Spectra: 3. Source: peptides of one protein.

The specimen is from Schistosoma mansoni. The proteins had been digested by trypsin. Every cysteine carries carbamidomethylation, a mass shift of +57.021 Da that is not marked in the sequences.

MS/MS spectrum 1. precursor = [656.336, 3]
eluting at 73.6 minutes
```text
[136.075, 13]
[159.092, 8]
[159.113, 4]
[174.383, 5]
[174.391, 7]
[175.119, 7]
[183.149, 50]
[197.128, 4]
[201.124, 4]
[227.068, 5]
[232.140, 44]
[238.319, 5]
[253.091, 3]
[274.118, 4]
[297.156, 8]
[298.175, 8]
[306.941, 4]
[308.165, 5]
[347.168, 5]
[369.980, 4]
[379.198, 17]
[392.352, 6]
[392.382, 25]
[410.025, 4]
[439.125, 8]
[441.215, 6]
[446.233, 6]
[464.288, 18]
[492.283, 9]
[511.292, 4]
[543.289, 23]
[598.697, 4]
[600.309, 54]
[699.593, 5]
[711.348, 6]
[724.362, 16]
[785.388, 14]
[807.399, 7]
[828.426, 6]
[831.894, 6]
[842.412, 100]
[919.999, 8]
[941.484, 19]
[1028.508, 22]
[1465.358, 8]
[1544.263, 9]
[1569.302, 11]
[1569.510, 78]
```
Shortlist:
- (-17.03)-QGLPISGVGFSVGGQGPVDGR [99%]
Matched peaks: 175.119 [y1], 197.128 [internal PV], 201.124 [internal IS], 232.140 [y2], 298.175 [internal PIS], 347.168 [y3], 379.198 [b4], 446.233 [y4], 464.288 [a5], 492.283 [b5], 543.289 [y5], 600.309 [y6], 711.348 [y7-NH3], 785.388 [y8], 842.412 [y9], 941.484 [y10], 1028.508 [y11]

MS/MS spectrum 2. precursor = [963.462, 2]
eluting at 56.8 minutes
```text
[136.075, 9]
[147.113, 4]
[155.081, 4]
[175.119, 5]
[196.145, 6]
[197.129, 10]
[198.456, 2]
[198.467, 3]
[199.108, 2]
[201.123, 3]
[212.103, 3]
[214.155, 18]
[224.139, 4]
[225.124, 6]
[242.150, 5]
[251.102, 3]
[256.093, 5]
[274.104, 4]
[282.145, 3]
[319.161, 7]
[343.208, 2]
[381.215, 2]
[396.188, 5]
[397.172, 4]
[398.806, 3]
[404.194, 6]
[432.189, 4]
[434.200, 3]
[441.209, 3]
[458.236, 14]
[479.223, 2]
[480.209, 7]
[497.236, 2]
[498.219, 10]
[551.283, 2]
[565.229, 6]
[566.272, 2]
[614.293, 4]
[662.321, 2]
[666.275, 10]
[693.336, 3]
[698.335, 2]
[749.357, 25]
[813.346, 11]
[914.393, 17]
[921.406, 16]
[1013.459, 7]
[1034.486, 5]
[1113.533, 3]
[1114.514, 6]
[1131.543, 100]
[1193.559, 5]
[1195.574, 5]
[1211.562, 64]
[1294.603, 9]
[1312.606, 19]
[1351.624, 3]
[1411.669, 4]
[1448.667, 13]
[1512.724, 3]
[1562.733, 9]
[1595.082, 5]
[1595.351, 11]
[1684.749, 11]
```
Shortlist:
- YSIGGPGYPIGDSGFPGER [90%]
Matched peaks: 136.075 [imm. Y], 155.081 [internal GP], 175.119 [y1], 201.123 [internal SI], 212.103 [internal GGP], 251.102 [b2], 441.209 [y4-NH3], 458.236 [y4], 566.272 [y11 2+], 614.293 [b7-H2O], 662.321 [y6], 749.357 [y7], 921.406 [y9], 1034.486 [y10], 1113.533 [y11-H2O], 1114.514 [y11-NH3], 1131.543 [y11], 1294.603 [y12], 1351.624 [y13], 1448.667 [y14], 1562.733 [y16]

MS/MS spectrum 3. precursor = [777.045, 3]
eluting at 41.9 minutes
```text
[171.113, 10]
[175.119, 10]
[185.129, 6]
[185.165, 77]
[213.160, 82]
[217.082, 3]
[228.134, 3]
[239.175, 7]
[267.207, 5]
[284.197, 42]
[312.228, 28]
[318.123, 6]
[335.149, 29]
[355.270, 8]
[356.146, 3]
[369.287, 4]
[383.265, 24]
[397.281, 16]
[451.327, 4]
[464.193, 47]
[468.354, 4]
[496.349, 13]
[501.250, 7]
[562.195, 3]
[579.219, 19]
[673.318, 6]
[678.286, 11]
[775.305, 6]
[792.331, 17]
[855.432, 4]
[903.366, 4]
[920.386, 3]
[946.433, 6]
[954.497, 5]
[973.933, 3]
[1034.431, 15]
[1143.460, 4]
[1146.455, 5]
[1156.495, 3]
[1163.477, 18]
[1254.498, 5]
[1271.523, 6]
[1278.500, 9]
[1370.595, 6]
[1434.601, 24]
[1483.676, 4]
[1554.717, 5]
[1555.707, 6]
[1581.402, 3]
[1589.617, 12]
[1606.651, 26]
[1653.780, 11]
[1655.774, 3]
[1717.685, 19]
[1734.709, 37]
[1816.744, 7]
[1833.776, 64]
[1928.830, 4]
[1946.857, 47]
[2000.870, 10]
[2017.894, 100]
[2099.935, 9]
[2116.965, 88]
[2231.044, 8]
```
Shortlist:
- VLVALVQGDRDENQNVDECR [99%]
Matched peaks: 171.113 [internal VA], 175.119 [y1], 185.129 [internal AL], 185.165 [a2], 213.160 [b2], 228.134 [internal VQ], 284.197 [internal LVA], 312.228 [b3], 318.123 [y2-NH3], 335.149 [y2], 355.270 [a4], 383.265 [b4], 397.281 [internal LVAL], 464.193 [y3], 468.354 [a5], 496.349 [b5], 562.195 [y4-NH3], 579.219 [y4], 678.286 [y5], 792.331 [y6], 903.366 [y7-NH3], 920.386 [y7], 973.933 [y16 2+], 1034.431 [y8], 1146.455 [y9-NH3], 1163.477 [y9], 1278.500 [y10], 1434.601 [y11], 1589.617 [y13-NH3], 1606.651 [y13], 1717.685 [y14-NH3], 1734.709 [y14], 1816.744 [y15-NH3], 1833.776 [y15], 1946.857 [y16], 2000.870 [y17-NH3], 2017.894 [y17], 2099.935 [y18-NH3], 2116.965 [y18]

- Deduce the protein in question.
  Annexin (G4VI63).

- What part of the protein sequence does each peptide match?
  YSIGGPGYPIGDSGFPGER (34-52), QGLPISGVGFSVGGQGPVDGR (53-73), VLVALVQGDRDENQNVDECR (321-340).

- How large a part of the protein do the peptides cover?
  Together they cover 60 out of 487 residues (12%).